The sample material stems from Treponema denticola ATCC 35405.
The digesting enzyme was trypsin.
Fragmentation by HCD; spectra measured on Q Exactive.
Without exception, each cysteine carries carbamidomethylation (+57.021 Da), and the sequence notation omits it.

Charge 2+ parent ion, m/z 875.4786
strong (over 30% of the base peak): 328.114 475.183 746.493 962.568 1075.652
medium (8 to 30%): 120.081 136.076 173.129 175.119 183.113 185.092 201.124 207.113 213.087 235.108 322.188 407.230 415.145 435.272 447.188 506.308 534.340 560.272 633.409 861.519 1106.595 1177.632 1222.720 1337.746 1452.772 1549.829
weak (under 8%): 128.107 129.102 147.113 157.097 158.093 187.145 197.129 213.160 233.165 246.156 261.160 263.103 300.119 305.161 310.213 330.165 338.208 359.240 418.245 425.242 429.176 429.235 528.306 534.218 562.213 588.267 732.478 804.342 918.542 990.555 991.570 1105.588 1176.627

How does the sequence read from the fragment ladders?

A neutral mass of 1748.943 Da follows from the precursor at m/z 875.4786 with charge 2+.

The y ions, taken from the C-terminus, build up from water plus a proton (19.018):
y1 175.119: +156.101 = R
y2 322.188: +147.069 = F
y3 435.272: +113.084 = L/I
y4 534.340: +99.068 = V
y5 633.409: +99.069 = V
y6 746.493: +113.084 = L/I
y7 861.519: +115.026 = D
y8 962.568: +101.049 = T
y9 1075.652: +113.084 = L/I
y10 1222.720: +147.068 = F
y11 1337.746: +115.026 = D
y12 1452.772: +115.026 = D
y13 1549.829: +97.057 = P
MH+ - last y ion: 200.12 = tentatively L/I + S, or T + V, order unknown

The steps fix <200.12>PDDFLTDLVVLFR, where a mass stands for residues that they leave open. Read L as L or I.

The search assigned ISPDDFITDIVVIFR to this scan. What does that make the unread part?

200.12 Da is IS, whose residues add up to 200.116.
Calculated mass 1748.935 Da; observed 1748.943 Da.

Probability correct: 99%
Ion assignments: 175.119 = y1; 322.188 = y2; 435.272 = y3; 534.340 = y4; 633.409 = y5; 746.493 = y6; 861.519 = y7; 962.568 = y8; 1075.652 = y9; 1222.720 = y10; 1337.746 = y11; 1452.772 = y12; 1549.829 = y13; 201.124 = b2; 158.093 = y1-NH3; 305.161 = y2-NH3; 418.245 = y3-NH3; 183.113 = b2-H2O; 173.129 = a2; 157.097 = int. SP-CO; 185.092 = int. SP; 213.087 = int. PD; 213.160 = int. IV; 233.165 = int. FI-CO; 235.108 = int. DF-CO; 261.160 = int. FI; 263.103 = int. DF; 300.119 = int. SPD; 328.114 = int. PDD; 330.165 = int. ITD; 415.145 = int. SPDD; 429.235 = int. TDIV; 475.183 = int. PDDF; 588.267 = int. PDDFI; 120.081 = imm(F)